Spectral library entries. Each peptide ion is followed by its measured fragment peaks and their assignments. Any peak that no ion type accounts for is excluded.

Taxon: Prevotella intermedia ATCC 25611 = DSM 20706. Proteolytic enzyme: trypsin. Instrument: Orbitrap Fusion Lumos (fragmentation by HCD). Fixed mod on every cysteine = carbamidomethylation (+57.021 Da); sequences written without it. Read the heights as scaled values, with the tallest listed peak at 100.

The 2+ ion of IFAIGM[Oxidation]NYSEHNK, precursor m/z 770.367
120.081 17% Imm-F / 129.102 7% y1-H2O / 219.113 7% internal FA / 233.165 63% a2 / 261.159 100% b2 / 332.197 77% b3 / 389.218 6% internal FAIG / 398.215 28% y3 / 516.231 9% y9-CH4SO^2 / 527.257 9% y4 /
548.230 15% y9^2 / 572.776 7% y10-CH4SO^2 / 604.770 10% y10^2 / 614.290 18% y5 / 640.292 7% b11^2 / 713.821 8% y12^2 / 777.355 10% y6 / 891.393 24% y7 / 1031.455 59% y9-CH4SO / 1038.434 8% y8 /
1095.453 66% y9 / 1144.534 18% y10-CH4SO / 1208.538 15% y10 / 1215.573 14% y11-CH4SO / 1279.577 23% b11
Match probability: 0.99